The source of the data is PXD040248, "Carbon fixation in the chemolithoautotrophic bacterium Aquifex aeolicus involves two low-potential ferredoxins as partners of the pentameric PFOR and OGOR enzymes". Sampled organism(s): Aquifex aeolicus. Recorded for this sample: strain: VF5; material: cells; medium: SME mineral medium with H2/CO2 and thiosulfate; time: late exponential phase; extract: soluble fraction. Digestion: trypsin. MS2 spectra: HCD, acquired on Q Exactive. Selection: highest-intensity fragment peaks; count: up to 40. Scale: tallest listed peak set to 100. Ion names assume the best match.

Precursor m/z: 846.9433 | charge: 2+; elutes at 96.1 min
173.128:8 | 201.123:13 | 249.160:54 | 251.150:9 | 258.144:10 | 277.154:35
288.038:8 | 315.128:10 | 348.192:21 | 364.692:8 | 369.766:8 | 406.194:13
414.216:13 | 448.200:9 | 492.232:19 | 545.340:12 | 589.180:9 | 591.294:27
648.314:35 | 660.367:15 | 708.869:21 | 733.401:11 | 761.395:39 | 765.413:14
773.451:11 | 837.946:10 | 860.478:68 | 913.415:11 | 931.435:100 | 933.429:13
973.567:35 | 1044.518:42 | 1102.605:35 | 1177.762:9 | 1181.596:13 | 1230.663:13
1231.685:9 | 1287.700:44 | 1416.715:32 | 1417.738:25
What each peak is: 249.160 a2 | 277.154 b2 | 315.128 internal-EGQ | 406.194 b3 | 545.340 y4 | 660.367 y5 | 708.869 y12(2+) | 765.413 y13(2+) | 773.451 y6 | 837.946 precursor-18(2+) | 860.478 y7 | 973.567 y8 | 1102.605 y9 | 1230.663 y10 | 1287.700 y11 | 1416.715 y12
Call: YLEGQEISIDELRK (very high)
Chemical formula: C74H121N19O26; Monoisotopic mass: 1691.8730 Da; Backbone bonds with an ion: 10 of 13; Protein match: Elongation factor G (fusA, O66428); Location: 234-247; Protein's organism: Aquifex aeolicus; Measured neutral mass: 1691.872 Da; Residues whose order the peaks leave open: E11-K14
Apparently also in the isolation window: SLFYHLPQDVSEEK (2+, m/z 846.41): 201.123 b2 | 348.192 b3 | 492.232 y4 | 591.294 y5 | 648.314 b5 | 761.395 b6 | 931.435 y8 | 1044.518 y9